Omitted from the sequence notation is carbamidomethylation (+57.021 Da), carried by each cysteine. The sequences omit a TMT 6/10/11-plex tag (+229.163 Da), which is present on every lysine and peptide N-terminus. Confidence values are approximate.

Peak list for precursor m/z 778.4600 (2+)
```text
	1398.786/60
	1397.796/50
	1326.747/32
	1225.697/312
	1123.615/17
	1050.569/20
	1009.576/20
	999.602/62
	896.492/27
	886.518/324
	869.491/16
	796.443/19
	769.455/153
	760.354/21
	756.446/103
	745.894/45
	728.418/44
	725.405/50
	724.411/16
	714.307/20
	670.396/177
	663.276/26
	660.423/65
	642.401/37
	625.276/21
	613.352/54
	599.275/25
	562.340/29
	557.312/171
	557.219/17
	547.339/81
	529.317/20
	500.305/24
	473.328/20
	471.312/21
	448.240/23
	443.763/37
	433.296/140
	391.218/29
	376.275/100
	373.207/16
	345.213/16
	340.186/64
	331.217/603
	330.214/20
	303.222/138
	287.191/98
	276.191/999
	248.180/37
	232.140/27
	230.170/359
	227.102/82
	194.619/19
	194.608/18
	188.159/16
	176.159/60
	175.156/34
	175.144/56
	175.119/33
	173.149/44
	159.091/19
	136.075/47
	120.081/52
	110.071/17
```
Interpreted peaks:
mz,ion
227.102,internal-PE
230.170,whole tag
303.222,a1
331.217,b1
340.186,internal-PEL
376.275,y1
433.296,y2
443.763,y6²⁺
500.305,y7²⁺
529.317,a3
547.339,y3
557.312,b3
613.352,y9²⁺
642.401,a4
660.423,y4
670.396,b4
769.455,precursor-H2O²⁺
869.491,y6-NH3
886.518,y6
896.492,b6
999.602,y7
1009.576,b7
1123.615,b8
1225.697,y9
Best candidate: TPELPELNGK
Posterior probability: 0.99
Molecular formula: C64[13C]8H120N14[15N]2O21 | Precursor mass error: +2.0 ppm | Cleavages seen: 7 of 9

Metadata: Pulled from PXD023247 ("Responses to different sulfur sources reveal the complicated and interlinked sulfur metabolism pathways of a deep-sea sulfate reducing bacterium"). The specimen is from Oceanidesulfovibrio marinus. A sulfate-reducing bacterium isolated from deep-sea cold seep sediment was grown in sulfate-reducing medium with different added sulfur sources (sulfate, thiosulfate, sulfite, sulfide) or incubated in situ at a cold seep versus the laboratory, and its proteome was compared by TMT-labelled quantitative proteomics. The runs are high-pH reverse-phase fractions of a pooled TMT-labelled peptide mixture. Recorded for this sample: run type: fraction series; strain: CS1; material: cells. The protease here was trypsin. Mass spectrometer Q Exactive Plus, fragmentation HCD.